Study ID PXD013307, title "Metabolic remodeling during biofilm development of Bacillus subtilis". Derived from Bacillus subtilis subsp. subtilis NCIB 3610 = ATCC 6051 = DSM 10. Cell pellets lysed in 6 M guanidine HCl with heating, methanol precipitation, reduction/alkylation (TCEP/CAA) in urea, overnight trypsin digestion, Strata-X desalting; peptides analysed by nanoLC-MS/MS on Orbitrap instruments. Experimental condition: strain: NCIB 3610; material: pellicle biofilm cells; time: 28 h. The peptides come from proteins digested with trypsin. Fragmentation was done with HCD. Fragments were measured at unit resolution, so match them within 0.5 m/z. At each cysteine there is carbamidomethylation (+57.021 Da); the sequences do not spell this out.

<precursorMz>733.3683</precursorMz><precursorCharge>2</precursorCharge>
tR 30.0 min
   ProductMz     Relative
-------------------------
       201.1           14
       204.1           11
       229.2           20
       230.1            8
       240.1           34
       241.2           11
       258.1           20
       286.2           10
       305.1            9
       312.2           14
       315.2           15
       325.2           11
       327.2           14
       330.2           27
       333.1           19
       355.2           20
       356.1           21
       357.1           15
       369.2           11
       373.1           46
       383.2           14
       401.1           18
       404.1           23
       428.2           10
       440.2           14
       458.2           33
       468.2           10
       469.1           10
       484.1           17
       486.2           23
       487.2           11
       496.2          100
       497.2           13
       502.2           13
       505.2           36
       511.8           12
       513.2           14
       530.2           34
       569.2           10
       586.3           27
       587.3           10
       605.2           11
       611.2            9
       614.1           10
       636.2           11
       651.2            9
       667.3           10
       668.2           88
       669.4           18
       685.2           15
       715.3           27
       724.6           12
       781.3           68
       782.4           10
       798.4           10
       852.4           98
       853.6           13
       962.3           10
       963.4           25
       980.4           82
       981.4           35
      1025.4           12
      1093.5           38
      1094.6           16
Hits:
1) KEDIQAIGDSSFR (99%)
Modifications: none
Explained intensity: 60%
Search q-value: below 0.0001
What each peak is: y4 = 496.2; y5 = 611.2; y6 = 668.2; y7 = 781.3; y8 = 852.4; y9 = 980.4; y10 = 1093.5; b2 = 258.1; b3 = 373.1; b4 = 486.2; b5 = 614.1; b6 = 685.2; b7 = 798.4; y2-NH3 = 305.1; y9-NH3 = 963.4; b2-H2O = 240.1; b3-NH3 = 356.1; b4-H2O = 468.2; b6-H2O = 667.3; a4 = 458.2; a5 = 586.3; y4 M+1 = 497.2; y7 M+1 = 782.4; y8 M+1 = 853.6; y9 M+1 = 981.4; y10 M+1 = 1094.6